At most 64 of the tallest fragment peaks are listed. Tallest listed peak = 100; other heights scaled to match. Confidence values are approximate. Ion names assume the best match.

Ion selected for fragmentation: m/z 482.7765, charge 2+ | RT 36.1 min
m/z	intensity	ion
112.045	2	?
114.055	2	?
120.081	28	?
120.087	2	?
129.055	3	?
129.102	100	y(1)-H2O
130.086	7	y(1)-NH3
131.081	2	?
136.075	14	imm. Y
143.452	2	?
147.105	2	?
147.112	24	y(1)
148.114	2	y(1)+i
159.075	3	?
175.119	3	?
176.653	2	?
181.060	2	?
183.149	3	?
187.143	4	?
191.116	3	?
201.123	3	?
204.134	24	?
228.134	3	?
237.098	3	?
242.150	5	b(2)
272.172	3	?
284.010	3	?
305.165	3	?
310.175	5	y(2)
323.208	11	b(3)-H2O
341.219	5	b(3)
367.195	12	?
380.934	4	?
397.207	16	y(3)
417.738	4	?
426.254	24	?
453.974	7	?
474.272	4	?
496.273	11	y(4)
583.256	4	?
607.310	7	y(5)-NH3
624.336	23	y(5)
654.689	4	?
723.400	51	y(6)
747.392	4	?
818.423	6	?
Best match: QIVQVSYK, 99%
Molecular formula: C44H73N11O13
Calculated monoisotopic mass: 963.5389 Da
Precursor error: -0.5 ppm
Bonds covered: 6 of 7
Neutral mass: 963.538 Da
Order not fixed by the main ion series: Q1-I2

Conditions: The sample was sourced from Homo sapiens. Ions fragmented via HCD.